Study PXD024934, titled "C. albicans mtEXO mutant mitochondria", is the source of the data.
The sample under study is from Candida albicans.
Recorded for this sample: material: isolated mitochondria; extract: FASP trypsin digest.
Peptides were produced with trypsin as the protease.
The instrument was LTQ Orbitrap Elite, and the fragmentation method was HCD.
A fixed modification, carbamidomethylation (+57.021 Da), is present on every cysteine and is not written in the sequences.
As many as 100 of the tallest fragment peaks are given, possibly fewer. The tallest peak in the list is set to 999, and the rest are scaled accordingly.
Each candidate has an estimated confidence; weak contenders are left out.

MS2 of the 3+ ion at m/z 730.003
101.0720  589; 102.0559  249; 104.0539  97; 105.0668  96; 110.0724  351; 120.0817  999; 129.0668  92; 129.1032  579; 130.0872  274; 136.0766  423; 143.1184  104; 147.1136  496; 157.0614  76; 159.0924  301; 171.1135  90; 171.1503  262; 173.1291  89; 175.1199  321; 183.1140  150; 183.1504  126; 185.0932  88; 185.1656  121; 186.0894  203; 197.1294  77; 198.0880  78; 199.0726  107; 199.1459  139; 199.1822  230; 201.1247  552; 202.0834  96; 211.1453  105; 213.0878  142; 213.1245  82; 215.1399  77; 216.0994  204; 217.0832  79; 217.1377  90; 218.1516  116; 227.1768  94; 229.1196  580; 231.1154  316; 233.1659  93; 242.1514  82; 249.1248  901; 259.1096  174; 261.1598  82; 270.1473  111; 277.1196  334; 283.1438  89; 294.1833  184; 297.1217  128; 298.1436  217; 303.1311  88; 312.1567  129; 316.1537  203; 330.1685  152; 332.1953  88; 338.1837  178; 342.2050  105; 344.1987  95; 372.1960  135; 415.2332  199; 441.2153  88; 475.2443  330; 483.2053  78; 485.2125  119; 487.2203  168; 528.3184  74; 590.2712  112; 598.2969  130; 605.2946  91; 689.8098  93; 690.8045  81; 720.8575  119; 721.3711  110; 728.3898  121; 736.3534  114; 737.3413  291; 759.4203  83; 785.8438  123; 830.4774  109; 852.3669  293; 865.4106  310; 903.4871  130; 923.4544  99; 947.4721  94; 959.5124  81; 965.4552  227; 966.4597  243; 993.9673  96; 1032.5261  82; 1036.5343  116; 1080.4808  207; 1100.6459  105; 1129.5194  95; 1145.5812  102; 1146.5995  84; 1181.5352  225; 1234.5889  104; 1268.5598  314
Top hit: EFIDLSSQSTDIDFN(+0.98)HYR 99%
Modified residues: deamidation on N15 | Elemental formula: C96H138N24O35 | Calculated monoisotopic mass: 2186.9756 Da | Backbone bonds with an ion: 12 of 17 | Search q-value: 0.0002 | Source protein: ATP synthase subunit d, mitochondrial (ATP7, Q59PV8) | Residues: 44-61 | Organism: Candida albicans | Measured neutral mass: 2186.987 Da
What each peak is:
ion	m/z
Imm-Q	101.07
a1	102.06
Imm-H	110.07
Imm-F	120.08
Imm-Y	136.08
y1	175.12
a2	249.12
b2-H2O	259.11
b2	277.12
internal DLS-H2O	298.14
internal SSQ	303.13
internal TDI-H2O	312.16
internal DLS	316.15
internal TDI	330.17
y2	338.18
internal IDL	342.21
b3-H2O	372.20
y3	475.24
b4-H2O	487.22
y4	590.27
y11-H2O²⁺	689.81
y5	737.34
y13²⁺	785.84
y6	852.37
y7	965.46
y7 isotope	966.46
y8	1080.48
y9	1181.54
y10	1268.56